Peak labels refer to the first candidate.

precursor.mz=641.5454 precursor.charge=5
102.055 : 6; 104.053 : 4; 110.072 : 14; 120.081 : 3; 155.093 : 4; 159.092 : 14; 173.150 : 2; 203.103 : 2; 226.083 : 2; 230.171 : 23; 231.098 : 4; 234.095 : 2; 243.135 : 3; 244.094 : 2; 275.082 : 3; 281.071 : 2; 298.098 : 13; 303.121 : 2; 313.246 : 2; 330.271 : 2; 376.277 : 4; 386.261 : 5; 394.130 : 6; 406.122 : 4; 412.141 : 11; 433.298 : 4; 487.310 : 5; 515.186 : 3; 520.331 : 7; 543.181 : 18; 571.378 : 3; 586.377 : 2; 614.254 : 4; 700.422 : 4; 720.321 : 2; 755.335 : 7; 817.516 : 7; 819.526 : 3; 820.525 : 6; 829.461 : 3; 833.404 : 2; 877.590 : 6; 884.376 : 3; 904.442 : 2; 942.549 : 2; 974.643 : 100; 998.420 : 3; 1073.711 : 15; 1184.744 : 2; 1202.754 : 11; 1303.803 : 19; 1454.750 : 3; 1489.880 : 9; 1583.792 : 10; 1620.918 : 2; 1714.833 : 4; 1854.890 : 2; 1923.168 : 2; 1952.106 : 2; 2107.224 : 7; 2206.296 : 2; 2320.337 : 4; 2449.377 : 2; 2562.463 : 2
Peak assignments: y1+ +K[TMT6plex] (376.277), y2+ +G (433.298), y3+ +S (520.331), y4+ +K[TMT6plex] (877.590), y5+ +P (974.643), y6+ +V (1073.711), y7+ +E (1202.754), y8+ +T (1303.803), y9+ +W (1489.880), y10+ +M (1620.918), y12+ +K[TMT6plex]E (2107.224), y13+ +V (2206.296), y14+ +N (2320.337), y15+ +E (2449.377), y16+ +L (2562.463), b2+ +HC[Carbamidomethyl] (298.098), b3+ +N (412.141), b4+ +M (543.181), b6+ +VL (755.335), b7+ +E (884.376), b8+ +N (998.420), b10+ +VK[TMT6plex] (1454.750), b11+ +E (1583.792), b12+ +M (1714.833), y7-H2O+ (1184.744), b3-H2O+ (394.130), a4+ (515.186), int. TE-CO (203.103), int. EN-H2O (226.083), int. TE (231.098), int. LE (243.135), int. EN (244.094), int. C[Carbamidomethyl]N (275.082), int. C[Carbamidomethyl]NM (406.122), int. K[TMT6plex]E (487.310), int. NVK[TMT6plex] (571.378), int. VK[TMT6plex]E (586.377), int. ENVK[TMT6plex] (700.422), imm E (102.055), imm M (104.053), imm H (110.072), imm W (159.092), cleaved tag (230.171)
Peptide candidates:
  HC[Carbamidomethyl]NMVLENVK[TMT6plex]EMWTEVPK[TMT6plex]SGK[TMT6plex] - 0.99
Chemical formula: C132[13C]12H234N33[15N]3O39S3
Mass error: -0.1 ppm
Bond coverage: 19 of 20
Species: Homo sapiens

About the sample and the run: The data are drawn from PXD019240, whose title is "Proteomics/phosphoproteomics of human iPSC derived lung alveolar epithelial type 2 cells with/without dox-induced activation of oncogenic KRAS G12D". Species: Homo sapiens. Sample conditions: strain: iPSC line with NKX2-1 GFP and SFTPC tdTomato reporters; material: iPSC-derived alveolar epithelial type 2 cells; genotype: doxycycline-inducible KRAS G12D in AAVS1; extract: whole proteome; tmt mix: doxycycline vs vehicle. The proteins had been digested by trypsin. MS used: Q Exactive HF-X. Fragment m/z values are singly charged equivalents where a charge could be assigned, and as recorded otherwise.